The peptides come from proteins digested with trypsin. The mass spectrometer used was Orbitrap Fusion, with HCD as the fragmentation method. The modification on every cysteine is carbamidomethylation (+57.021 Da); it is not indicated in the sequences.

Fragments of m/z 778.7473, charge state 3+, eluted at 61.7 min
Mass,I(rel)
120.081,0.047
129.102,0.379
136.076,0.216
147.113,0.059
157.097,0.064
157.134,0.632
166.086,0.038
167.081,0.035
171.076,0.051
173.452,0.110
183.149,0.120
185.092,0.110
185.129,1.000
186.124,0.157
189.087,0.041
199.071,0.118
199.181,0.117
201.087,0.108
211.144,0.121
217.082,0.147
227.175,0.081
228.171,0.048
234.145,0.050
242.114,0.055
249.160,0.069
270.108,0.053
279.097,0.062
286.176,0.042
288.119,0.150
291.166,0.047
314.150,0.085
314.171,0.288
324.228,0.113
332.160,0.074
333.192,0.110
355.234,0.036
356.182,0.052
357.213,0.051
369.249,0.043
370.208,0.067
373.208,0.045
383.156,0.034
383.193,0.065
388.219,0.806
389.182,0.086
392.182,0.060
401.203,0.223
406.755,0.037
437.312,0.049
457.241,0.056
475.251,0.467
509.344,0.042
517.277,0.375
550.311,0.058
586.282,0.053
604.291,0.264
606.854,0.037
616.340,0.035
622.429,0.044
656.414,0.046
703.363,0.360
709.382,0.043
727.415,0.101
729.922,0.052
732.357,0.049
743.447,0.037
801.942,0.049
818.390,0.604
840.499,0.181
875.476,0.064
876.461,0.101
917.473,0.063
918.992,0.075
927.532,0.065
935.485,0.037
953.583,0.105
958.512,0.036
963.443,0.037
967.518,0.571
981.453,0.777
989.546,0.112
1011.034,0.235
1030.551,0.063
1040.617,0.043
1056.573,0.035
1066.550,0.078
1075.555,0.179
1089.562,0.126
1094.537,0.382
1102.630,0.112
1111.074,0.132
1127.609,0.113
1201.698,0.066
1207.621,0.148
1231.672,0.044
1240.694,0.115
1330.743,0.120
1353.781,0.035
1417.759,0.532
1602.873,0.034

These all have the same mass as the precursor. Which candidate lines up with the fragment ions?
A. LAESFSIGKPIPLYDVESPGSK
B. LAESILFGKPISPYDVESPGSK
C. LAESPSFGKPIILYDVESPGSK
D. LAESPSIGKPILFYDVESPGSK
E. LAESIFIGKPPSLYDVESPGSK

It is C, LAESPSFGKPIILYDVESPGSK.

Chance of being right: 99%
Marked peaks: 147.113 [y1], 234.145 [y2], 291.166 [y3], 388.219 [y4], 475.251 [y5], 604.291 [y6], 703.363 [y7], 818.390 [y8], 981.453 [y9], 1094.537 [y10], 1207.621 [y11], 1417.759 [y13], 709.382 [y13 2+], 1602.873 [y15], 801.942 [y15 2+], 875.476 [y16 2+], 918.992 [y17 2+], 967.518 [y18 2+], 1011.034 [y19 2+], 1075.555 [y20 2+], 1111.074 [y21 2+], 185.129 [b2], 314.171 [b3], 401.203 [b4], 732.357 [b7], 917.473 [b9], 1127.609 [b11], 1240.694 [b12], 1353.781 [b13], 129.102 [y1-H2O], 370.208 [y4-H2O], 457.241 [y5-H2O], 586.282 [y6-H2O], 963.443 [y9-H2O], 958.512 [y18-H2O 2+], 1066.550 [y20-H2O 2+], 383.193 [b4-H2O], 157.134 [a2], 286.176 [a3], 373.208 [a4], 157.097 [int. SP-CO], 167.081 [int. SP-H2O], 183.149 [int. PI-CO], 185.092 [int. SP], 186.124 [int. GK], 189.087 [int. ES-CO], 199.071 [int. ES-H2O], 199.181 [int. II-CO], 201.087 [int. AE], 211.144 [int. PI], 217.082 [int. ES], 227.175 [int. II], 242.114 [int. SPG], 270.108 [int. AES-H2O], 279.097 [int. YD], 288.119 [int. AES], 314.150 [int. PSF-H2O], 324.228 [int. PII], 332.160 [int. PSF], 333.192 [int. FGK], 389.182 [int. PSFG], 392.182 [int. LYD], 437.312 [int. PIIL], 517.277 [int. PSFGK], 120.081 [imm. F], 136.076 [imm. Y]